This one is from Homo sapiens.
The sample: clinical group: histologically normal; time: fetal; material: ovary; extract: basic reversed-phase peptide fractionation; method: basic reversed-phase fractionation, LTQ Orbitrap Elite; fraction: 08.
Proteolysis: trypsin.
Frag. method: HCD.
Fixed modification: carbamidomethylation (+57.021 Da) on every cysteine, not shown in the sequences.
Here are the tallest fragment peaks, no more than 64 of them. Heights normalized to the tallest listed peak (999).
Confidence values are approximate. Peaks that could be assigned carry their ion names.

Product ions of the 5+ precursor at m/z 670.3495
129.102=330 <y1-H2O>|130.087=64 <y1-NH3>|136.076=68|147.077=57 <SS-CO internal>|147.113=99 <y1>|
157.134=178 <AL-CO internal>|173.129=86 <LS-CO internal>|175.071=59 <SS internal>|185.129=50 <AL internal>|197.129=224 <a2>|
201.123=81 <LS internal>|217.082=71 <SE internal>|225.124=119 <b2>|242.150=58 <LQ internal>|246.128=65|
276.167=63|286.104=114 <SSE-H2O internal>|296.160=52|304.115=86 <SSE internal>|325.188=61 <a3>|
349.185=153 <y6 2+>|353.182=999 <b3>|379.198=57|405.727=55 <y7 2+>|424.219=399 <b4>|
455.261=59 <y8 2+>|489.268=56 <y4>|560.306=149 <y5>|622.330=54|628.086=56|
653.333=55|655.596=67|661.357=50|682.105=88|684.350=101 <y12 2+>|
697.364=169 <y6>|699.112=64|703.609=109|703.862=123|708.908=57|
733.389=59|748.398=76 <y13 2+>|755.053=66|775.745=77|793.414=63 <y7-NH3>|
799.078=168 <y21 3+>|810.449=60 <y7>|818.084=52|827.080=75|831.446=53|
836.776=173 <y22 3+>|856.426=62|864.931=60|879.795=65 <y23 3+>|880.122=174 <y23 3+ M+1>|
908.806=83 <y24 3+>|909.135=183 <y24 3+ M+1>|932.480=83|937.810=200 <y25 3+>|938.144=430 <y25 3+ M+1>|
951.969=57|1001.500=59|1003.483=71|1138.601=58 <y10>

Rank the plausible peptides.
[Gln->pyro-Glu]-QLQALSSELAQARDETKKTQNDVLHAENVK (0.99)

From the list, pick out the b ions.
b2, b3 and b4.

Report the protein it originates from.
Radixin (RDX, P35241), residues 527 to 556.